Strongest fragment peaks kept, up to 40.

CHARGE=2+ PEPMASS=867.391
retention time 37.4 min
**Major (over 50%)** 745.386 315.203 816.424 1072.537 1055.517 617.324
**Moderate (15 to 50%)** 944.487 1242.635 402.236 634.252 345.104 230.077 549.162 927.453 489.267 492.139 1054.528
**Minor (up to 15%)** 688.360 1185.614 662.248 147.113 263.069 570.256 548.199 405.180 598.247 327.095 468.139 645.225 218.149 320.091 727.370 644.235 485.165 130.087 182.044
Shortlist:
* NDDM[+15.9949]GIQQAGAGASSPAK (prob. 99%)
Modified residues: oxidation on M4; Calculated monoisotopic mass: 1732.7686 Da; Backbone bonds with an ion: 15 of 17; Source protein: FAD-binding domain-containing protein (CHLRE_02g096250v5, A0A2K3E1Z1); Location: 279-296; Species: Chlamydomonas reinhardtii
Annotation:
* 130.087 = y1-NH3
* 147.113 = y1
* 218.149 = y2
* 230.077 = b2
* 263.069 = internal DM[+15.9949]
* 315.203 = y3
* 320.091 = internal DM[+15.9949]G
* 327.095 = b3-H2O
* 345.104 = b3
* 402.236 = y4
* 485.165 = b5-CH4SO
* 489.267 = y5
* 492.139 = b4
* 549.162 = b5
* 598.247 = b6-CH4SO
* 617.324 = y7
* 634.252 = a6
* 644.235 = b6-H2O
* 645.225 = b6-NH3
* 662.248 = b6
* 688.360 = y8
* 727.370 = y9-H2O
* 745.386 = y9
* 816.424 = y10
* 927.453 = y11-NH3
* 944.487 = y11
* 1054.528 = y12-H2O
* 1055.517 = y12-NH3
* 1072.537 = y12
* 1185.614 = y13
* 1242.635 = y14

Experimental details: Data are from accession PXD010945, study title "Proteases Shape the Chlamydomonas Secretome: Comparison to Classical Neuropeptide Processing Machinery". The sample derives from Chlamydomonas reinhardtii. The sample: material: soluble secretome of mating gametes; extract: SDS-PAGE gel slice, tryptic digest. Protein digestion was performed with trypsin. Analysis was carried out on Orbitrap Fusion.